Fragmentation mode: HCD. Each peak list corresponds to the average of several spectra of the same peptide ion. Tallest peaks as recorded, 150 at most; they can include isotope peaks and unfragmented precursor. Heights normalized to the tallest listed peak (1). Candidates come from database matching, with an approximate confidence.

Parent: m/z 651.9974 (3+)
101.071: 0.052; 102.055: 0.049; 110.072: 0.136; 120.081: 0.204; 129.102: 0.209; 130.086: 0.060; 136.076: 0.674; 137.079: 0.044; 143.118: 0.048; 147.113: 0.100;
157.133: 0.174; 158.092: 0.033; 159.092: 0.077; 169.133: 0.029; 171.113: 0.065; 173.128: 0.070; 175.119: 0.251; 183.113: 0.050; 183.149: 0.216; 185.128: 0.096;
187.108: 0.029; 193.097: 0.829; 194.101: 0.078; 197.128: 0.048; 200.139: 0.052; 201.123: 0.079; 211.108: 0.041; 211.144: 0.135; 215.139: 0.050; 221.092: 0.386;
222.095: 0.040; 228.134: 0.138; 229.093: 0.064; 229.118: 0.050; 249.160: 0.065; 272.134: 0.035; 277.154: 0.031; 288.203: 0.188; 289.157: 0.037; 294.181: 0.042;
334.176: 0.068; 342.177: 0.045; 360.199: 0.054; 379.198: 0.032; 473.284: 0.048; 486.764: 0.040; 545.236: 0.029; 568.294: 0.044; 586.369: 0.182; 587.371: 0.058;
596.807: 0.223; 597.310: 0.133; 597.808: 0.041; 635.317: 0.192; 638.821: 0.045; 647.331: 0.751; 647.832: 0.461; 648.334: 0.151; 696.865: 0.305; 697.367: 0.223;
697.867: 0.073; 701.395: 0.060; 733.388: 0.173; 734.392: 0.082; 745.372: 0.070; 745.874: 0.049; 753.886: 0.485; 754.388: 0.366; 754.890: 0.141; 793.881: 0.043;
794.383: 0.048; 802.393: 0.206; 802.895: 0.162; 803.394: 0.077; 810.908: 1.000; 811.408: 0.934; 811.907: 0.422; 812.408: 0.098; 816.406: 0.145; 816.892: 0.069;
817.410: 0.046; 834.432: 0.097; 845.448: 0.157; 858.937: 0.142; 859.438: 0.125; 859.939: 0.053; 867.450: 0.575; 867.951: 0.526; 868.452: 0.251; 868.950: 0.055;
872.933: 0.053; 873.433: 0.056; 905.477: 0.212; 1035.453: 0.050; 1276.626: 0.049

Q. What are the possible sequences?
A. GYLNNVTGYRDDLLANR
Match confidence: 99%

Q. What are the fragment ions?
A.
175.119: y1
360.199: y3
473.284: y4
586.369: y5
701.395: y6
486.764: y8^2
568.294: y9^2
596.807: y10^2
647.331: y11^2
696.865: y12^2
753.886: y13^2
810.908: y14^2
867.450: y15^2
221.092: b2
334.176: b3
158.092: y1-17
272.134: y2-17
1276.626: y11-17
638.821: y11-17^2
858.937: y15-17^2
545.236: b5-17
193.097: a2
157.133: internal LA-28
173.128: internal VT-28
183.113: internal VT-18
185.128: internal LA
200.139: internal LN-28
201.123: internal VT
228.134: internal LN
229.093: internal NN
229.118: internal DL
249.160: internal YL-28
277.154: internal YL
342.177: internal LNN
136.076: imm. Y
137.079: imm. Y iso1
194.101: a2 iso1
222.095: b2 iso1
587.371: y5 iso1
597.310: y10^2 iso1
597.808: y10^2 iso2
647.832: y11^2 iso1
648.334: y11^2 iso2
697.367: y12^2 iso1
697.867: y12^2 iso2
754.388: y13^2 iso1
754.890: y13^2 iso2
811.408: y14^2 iso1
811.907: y14^2 iso2
812.408: y14^2 iso3
859.438: y15-17^2 iso1
859.939: y15-17^2 iso2
867.951: y15^2 iso1
868.452: y15^2 iso2
868.950: y15^2 iso3

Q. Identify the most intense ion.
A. The identity of the m/z 810.908 peak is y14^2: the last 14 residues (NNVTGYRDDLLANR), charge 2+.

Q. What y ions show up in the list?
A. y1, y3, y4, y5, y6, y8, y9, y10, y11, y12, y13, y14 and y15.

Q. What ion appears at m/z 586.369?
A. The peak at m/z 586.369 is the ion y5, which here means the last 5 residues (LLANR), charge 1+.